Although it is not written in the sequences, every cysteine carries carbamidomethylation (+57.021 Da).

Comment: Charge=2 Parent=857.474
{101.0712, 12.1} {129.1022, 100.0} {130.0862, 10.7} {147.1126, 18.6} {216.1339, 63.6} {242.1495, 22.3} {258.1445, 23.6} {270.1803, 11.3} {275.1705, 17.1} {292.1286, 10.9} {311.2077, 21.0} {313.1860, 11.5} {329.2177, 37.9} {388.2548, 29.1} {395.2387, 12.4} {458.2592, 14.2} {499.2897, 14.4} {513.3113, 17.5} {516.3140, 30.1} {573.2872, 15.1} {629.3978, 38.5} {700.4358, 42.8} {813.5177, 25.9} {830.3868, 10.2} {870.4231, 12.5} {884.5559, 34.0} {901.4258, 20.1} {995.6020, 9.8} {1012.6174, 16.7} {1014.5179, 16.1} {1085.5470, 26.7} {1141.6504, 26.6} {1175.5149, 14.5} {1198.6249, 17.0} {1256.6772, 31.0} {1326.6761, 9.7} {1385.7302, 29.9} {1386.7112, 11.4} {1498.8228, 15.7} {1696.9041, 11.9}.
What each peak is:
- y1 +K, 147.1126
- y2 +Q, 275.1705
- y3 +L, 388.2548
- y4 +Q, 516.3140
- y5 +L, 629.3978
- y6 +A, 700.4358
- y7 +L, 813.5177
- y8 +A, 884.5559
- y9 +Q, 1012.6174
- y10 +E, 1141.6504
- y11 +D, 1256.6772
- y12 +E, 1385.7302
- y13 +I, 1498.8228
- b2 +SK, 216.1339
- b3 +I, 329.2177
- b4 +E, 458.2592
- b5 +D, 573.2872
- b7 +EQ, 830.3868
- b8 +A, 901.4258
- b9 +L, 1014.5179
- b10 +A, 1085.5470
- b11 +L, 1198.6249
- b12 +Q, 1326.6761
- y1-H2O, 129.1022
- y1-NH3, 130.0862
- y2-NH3, 258.1445
- y4-NH3, 499.2897
- b3-H2O, 311.2077
- int. LQ, 242.1495
- int. QAL, 313.1860
- immonium Q, 101.0712
Sequences that fit:
- SKIEDEQALALQLQK, probability 99%
PTMs: none | Elemental formula: C74H128N20O26 | Bonds covered: 13 of 14 | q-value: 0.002 | Source protein: Myosin-6 (Myh6, Q02566) | Protein's organism: Mus musculus | Measured neutral mass: 1712.933 Da | Order not shown by the fragments: S1-K2

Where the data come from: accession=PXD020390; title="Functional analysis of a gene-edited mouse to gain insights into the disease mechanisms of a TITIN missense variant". The sample derives from Mus musculus. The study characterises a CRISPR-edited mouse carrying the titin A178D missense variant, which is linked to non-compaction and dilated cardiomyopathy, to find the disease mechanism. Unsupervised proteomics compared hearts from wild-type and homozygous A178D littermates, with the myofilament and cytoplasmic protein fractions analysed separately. Recorded for this sample: material: heart. Peptides were generated by digestion with trypsin. Instrument for these spectra: Q Exactive.